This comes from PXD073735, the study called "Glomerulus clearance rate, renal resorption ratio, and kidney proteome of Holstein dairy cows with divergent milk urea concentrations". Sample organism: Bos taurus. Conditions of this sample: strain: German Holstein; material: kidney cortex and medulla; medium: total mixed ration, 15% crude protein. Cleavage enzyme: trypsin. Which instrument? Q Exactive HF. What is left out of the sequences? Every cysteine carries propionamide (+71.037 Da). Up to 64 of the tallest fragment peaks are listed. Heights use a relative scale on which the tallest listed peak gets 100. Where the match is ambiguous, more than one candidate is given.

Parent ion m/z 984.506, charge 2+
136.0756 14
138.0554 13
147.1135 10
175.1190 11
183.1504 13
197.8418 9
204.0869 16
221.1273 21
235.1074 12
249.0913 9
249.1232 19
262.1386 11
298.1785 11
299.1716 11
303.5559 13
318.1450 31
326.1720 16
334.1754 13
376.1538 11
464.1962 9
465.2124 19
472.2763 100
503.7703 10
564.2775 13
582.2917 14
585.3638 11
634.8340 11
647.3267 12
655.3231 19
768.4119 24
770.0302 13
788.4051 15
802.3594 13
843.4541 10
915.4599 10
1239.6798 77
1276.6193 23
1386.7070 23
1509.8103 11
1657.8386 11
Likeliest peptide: TFSFVM(ox)PSLVEEIPLDK
Confidence: secure
Could also be: none
Formula: C91H142N18O28S
Calculated mass: 1966.9962 Da
Explained intensity: 58%
Precursor neutral mass: 1966.997 Da
Stretches of unproven order: T1-F2, S3-V5, P7-V10, P14-L15
Peak annotations: {"147.1135": "y1", "221.1273": "a2", "235.1074": "FS internal", "249.1232": "b2", "262.1386": "y2", "298.1785": "PSL internal", "318.1450": "b3-H2O", "326.1720": "PLD internal", "334.1754": "SFV internal", "465.2124": "b4-H2O", "472.2763": "y4", "564.2775": "b5-H2O", "582.2917": "b5", "585.3638": "y5", "843.4541": "y7", "1239.6798": "y11", "1386.7070": "y12"}